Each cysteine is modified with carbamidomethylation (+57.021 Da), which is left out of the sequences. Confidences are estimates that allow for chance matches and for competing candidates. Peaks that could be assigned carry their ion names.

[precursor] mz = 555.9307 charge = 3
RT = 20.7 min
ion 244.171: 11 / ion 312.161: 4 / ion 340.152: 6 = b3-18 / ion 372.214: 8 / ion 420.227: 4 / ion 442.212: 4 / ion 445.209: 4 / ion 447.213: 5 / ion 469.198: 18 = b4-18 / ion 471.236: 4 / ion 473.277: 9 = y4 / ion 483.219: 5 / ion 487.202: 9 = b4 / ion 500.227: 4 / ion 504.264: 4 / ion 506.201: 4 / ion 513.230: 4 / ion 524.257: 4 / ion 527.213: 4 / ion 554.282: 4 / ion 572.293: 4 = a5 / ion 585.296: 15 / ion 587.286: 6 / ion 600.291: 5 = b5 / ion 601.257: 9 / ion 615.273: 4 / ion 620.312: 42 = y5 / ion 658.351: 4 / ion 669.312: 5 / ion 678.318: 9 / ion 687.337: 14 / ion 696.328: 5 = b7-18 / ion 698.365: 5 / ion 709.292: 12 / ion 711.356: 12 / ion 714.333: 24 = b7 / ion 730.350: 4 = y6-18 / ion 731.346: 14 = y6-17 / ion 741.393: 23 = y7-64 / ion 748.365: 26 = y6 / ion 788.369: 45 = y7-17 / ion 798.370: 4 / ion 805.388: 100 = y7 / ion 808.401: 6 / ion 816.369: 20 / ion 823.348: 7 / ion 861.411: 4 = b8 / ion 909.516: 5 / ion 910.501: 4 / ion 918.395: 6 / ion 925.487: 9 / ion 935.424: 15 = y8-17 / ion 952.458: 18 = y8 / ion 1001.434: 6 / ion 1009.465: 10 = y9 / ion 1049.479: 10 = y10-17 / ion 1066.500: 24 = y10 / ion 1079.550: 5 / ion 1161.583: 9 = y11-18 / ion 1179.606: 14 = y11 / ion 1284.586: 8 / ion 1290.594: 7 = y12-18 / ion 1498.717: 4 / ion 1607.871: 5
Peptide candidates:
* EVEEIGGFGQM[Oxidation]TQPK (0.99)
PTMs: oxidation on M11
Chemical formula: C71H112N18O26S
Monoisotopic mass: 1664.7716 Da
Precursor mass error: -0.8 ppm
Cleavages seen: 8 of 14
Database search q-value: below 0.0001
Protein match: ATP synthase F1, delta subunit (AM587_10004039, W2HKT2)
Protein positions: 32-46
Taxon: Phytophthora nicotianae
Precursor neutral mass: 1664.770 Da

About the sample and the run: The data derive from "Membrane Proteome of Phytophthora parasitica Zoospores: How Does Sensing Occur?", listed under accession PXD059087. This one is from Phytophthora nicotianae. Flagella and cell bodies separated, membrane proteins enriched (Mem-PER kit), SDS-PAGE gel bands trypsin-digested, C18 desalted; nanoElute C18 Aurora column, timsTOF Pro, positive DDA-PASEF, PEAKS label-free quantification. Sample conditions: material: zoospore flagella membrane fraction; time: zoospore stage; medium: V8 liquid medium, then 2% water agar for 7 days, zoospores released in water; extract: membrane-enriched (Mem-PER), SDS-PAGE gel band in-gel tryptic digest. For digestion, trypsin was used. Spectra were acquired on timsTOF Pro.